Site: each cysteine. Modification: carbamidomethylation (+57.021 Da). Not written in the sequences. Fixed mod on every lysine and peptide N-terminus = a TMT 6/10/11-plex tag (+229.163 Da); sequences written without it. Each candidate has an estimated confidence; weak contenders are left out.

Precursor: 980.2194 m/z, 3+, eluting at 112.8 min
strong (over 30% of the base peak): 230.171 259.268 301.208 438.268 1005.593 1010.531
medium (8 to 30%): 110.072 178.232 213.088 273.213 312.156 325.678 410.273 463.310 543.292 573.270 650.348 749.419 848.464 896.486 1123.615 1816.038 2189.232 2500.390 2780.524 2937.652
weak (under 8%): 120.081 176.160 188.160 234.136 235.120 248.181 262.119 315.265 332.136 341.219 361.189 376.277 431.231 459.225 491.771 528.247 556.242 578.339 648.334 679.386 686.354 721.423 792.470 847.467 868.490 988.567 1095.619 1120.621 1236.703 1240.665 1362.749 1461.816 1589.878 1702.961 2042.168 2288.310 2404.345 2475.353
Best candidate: AHPDVFNILLQVLEDGRLTDSK
Assignment confidence: confident
Modified residues: only the fixed ones
Measured neutral mass: 2937.636 Da
Order taken from the database: L13-E14, G16-R17
Fragment ions: 110.072 = immonium H, 120.081 = immonium F, 213.088 = internal-PD, 230.171 = tag ion, 235.120 = internal-HP, 262.119 = internal-FN, 273.213 = a1, 301.208 = b1, 312.156 = internal-PDV, 325.678 = b4++, 341.219 = internal-NIL, 361.189 = internal-VFN, 376.277 = y1, 410.273 = a2, 438.268 = b2, 459.225 = internal-PDVF, 463.310 = y2, 573.270 = internal-PDVFN, 578.339 = y3, 650.348 = b4, 679.386 = y4, 686.354 = internal-PDVFNI, 721.423 = a5, 749.419 = b5, 792.470 = y5, 868.490 = a6, 896.486 = b6, 988.567 = y7-NH3, 1005.593 = y7, 1010.531 = b7, 1095.619 = y17++, 1120.621 = y8, 1123.615 = b8, 1236.703 = b9, 1362.749 = y10, 1461.816 = y11, 1589.878 = y12, 1702.961 = y13, 1816.038 = y14, 2404.345 = y19

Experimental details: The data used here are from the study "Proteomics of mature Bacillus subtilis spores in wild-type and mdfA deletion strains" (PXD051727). The origin of the sample is Bacillus subtilis PY79. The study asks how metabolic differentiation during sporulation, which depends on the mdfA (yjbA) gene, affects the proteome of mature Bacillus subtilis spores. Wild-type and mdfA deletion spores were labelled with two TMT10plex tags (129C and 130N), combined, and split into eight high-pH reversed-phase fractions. The sample: strain: PY79; material: mature spores; extract: high pH reversed-phase peptide fraction; fraction: 7. The proteins were cleaved with trypsin. Instrument | Orbitrap Fusion.